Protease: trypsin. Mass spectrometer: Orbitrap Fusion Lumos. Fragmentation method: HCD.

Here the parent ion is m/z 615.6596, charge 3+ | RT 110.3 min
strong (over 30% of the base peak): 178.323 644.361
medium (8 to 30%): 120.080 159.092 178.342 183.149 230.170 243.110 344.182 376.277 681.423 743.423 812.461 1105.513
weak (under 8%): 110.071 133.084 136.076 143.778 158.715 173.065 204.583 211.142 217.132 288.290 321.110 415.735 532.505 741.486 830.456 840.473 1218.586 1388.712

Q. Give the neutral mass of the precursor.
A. Computed: 1843.957 Da. Method: (m/z − 1.00728) × 3.

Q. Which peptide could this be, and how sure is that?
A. [+229.1629]-LWDVSC[+57.0215]DLLGLPID, probability 99%

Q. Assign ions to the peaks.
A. 344.182 -> y(3) +PID, 644.361 -> b(3) +[+229.1629]-LWD, 743.423 -> b(4) +V, 830.456 -> b(5) +S, 1105.513 -> b(7) +C[+57.0215]D, 1218.586 -> b(8) +L, 1388.712 -> b(10) +LG, 812.461 -> b(5)-H2O, 159.092 -> W immonium, 230.170 -> cleaved tag

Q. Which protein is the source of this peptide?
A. Retinol dehydrogenase 11 (RDH11, Q8TC12), residues 305 to 318.

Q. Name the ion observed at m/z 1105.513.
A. The identity of the m/z 1105.513 peak is b(7): the first 7 residues (LWDVSCD), charge 1+.

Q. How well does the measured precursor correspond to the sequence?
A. The calculated m/z is 615.6604, so the error is -1.2 ppm.